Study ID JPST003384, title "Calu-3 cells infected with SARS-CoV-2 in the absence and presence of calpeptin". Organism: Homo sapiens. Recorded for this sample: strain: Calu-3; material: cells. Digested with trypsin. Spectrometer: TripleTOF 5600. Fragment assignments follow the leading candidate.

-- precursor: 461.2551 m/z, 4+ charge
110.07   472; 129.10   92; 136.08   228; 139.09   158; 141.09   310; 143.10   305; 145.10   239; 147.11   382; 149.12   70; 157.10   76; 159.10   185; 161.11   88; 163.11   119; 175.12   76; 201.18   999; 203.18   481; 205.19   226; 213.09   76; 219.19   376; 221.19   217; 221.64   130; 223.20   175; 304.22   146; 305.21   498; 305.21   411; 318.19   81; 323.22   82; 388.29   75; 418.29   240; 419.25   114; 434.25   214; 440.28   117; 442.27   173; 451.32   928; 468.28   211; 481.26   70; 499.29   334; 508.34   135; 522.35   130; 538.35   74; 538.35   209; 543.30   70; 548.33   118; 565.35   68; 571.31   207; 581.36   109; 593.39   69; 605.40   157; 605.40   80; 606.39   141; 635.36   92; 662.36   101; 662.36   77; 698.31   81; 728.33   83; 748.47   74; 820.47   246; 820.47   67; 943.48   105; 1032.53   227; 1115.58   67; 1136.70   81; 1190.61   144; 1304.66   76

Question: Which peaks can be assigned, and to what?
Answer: y1 +K[+304.2054] at 451.32 | y2 +S at 538.35 | b1 +[+304.2054]-I at 418.29 | b4 +MRD at 820.47 | b6 +PD at 1032.53 | b8 +TG at 1190.61 | b9 +N at 1304.66 | y3-NH3 at 635.36 | y3-NH3++ at 318.19 | b7-H2O at 1115.58 | cleaved tag at 305.21

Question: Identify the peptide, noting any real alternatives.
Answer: [+304.2054]-IMRDPDTGNSK[+304.2054]
Probability: 0.99

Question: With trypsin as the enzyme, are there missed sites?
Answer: No cut occurred after R3, so the count is 1.